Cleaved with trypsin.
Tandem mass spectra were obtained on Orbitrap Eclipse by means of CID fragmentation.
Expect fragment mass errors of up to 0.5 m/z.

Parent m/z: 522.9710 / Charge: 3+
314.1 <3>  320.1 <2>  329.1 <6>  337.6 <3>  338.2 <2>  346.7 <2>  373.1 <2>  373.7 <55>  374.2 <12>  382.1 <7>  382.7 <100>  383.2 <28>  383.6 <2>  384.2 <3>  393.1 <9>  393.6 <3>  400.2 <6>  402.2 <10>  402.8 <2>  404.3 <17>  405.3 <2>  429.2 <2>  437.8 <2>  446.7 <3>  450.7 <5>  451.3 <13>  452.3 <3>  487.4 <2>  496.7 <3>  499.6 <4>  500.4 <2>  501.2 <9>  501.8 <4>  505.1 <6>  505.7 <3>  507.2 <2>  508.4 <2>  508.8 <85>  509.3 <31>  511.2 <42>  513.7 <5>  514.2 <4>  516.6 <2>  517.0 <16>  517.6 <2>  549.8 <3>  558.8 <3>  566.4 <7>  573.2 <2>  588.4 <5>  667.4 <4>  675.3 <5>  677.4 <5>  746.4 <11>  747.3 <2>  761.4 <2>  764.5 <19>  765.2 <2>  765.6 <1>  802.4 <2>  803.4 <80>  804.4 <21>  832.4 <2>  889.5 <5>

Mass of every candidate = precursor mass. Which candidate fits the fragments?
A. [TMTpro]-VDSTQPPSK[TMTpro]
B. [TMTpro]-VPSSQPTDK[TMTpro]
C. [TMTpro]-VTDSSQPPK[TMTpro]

Answer B: [TMTpro]-VPSSQPTDK[TMTpro]. Matched ions (b and y): 2 for A, 11 for B and 3 for C.

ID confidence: high
Fragment ions:
373.7  y4-H2O 2+
382.7  y4 2+
393.1  b5-H2O 2+
402.2  b5 2+
404.3  b1
405.3  b1 iso1
450.7  b6 2+
451.3  y1
452.3  y1 iso1
501.2  b7 2+ or b2
517.0  prec-H2O 3+
558.8  b8 2+
566.4  y2
588.4  b3
667.4  y3
675.3  b4
746.4  y4-H2O
747.3  y4-H2O iso1
764.5  y4
803.4  b5
804.4  b5 iso1